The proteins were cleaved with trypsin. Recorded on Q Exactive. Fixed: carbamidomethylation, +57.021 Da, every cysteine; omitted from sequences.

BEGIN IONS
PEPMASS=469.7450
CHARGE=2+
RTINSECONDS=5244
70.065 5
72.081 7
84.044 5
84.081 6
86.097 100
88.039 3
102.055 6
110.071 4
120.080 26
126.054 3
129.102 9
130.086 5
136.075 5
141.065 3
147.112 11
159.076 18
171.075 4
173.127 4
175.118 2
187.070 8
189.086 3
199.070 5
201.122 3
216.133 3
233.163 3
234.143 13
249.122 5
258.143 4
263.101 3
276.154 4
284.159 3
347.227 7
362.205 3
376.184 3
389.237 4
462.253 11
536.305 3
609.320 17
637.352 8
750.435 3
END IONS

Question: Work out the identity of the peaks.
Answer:
147.112	y1 +K
234.143	y2 +S
347.227	y3 +L
462.253	y4 +D
609.320	y5 +F
129.102	y1-H2O
130.086	y1-NH3
216.133	y2-H2O
199.070	b2-H2O
102.055	a1
189.086	a2
173.127	SI-CO internal
201.122	SI internal
263.101	FD internal
376.184	IFD internal
84.044	Imm-E-H2O
84.081	Imm-K-NH3
86.097	Imm-L/I
88.039	Imm-D
120.080	Imm-F

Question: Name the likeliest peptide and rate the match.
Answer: ESIFDLSK, 0.99
Probable co-eluting peptide: DAITFLEK (2+, m/z 468.76): b2 187.070, y2 276.154, y3 389.237, y4 536.305, y5 637.352, y6 750.435